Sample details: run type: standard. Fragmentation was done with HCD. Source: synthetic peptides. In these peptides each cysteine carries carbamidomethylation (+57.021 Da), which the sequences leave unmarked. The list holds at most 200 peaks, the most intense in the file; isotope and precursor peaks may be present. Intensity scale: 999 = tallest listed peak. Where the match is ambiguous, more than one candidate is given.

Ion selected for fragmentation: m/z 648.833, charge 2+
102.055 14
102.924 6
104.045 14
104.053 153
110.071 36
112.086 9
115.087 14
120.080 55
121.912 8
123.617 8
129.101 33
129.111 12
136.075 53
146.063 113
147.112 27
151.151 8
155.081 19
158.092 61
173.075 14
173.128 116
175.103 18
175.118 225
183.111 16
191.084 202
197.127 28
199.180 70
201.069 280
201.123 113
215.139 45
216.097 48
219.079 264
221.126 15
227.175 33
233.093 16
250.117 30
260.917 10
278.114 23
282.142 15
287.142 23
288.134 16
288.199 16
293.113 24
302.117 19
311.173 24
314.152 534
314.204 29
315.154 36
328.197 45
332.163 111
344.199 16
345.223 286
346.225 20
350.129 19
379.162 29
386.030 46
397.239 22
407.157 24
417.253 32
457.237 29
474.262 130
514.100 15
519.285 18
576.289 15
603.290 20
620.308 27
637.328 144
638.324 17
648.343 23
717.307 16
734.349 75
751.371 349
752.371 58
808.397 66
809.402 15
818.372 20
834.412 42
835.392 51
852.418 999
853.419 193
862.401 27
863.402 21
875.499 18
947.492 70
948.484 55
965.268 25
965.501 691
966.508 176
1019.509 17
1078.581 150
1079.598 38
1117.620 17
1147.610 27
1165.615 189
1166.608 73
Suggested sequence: MSLLTNYEGLR (very strong)
Calculated monoisotopic mass: 1295.6544 Da
Share of listed intensity explained: 86%
Backbone bonds with an ion: 10 of 10
Residues whose order the peaks leave open: none
Ion assignments: y7 = 852.418 | y8 = 965.501 | b3-H2O = 314.152 | y6 = 751.371 | y3 = 345.223 | b2-H2O = 201.069 | b2 = 219.079 | y1 = 175.118 | a2 = 191.084 | y7 isotope = 853.419 | y10 = 1165.615 | y8 isotope = 966.508 | imm(M) = 104.053 | y9 = 1078.581 | y5 = 637.328 | y4 = 474.262 | internal SL-CO = 173.128 | internal SL = 201.123 | b3 = 332.163 | y6-NH3 = 734.349 | y10 isotope = 1166.608 | internal LL-CO = 199.180 | y8-H2O = 947.492 | y1-NH3 = 158.092 | y6 isotope = 752.371 | y8-NH3 = 948.484 | imm(Y) = 136.075 | y7-NH3 = 835.392 | internal TN = 216.097 | internal LT = 215.139 | y3-NH3 = 328.197 | y7-H2O = 834.412 | b3-H2O isotope = 315.154 | internal LL = 227.175 | internal NY-CO = 250.117 | internal TNY = 379.162 | internal SLL = 314.204 | y4-NH3 = 457.237 | internal LT-H2O = 197.127 | y5-NH3 = 620.308 | y10-H2O = 1147.610 | internal NYE = 407.157 | internal YE = 293.113 | internal NY = 278.114 | y3 isotope = 346.225 | internal SL-H2O = 183.111 | y2 = 288.199 | imm(E) = 102.055 | imm(R-NH3) = 112.086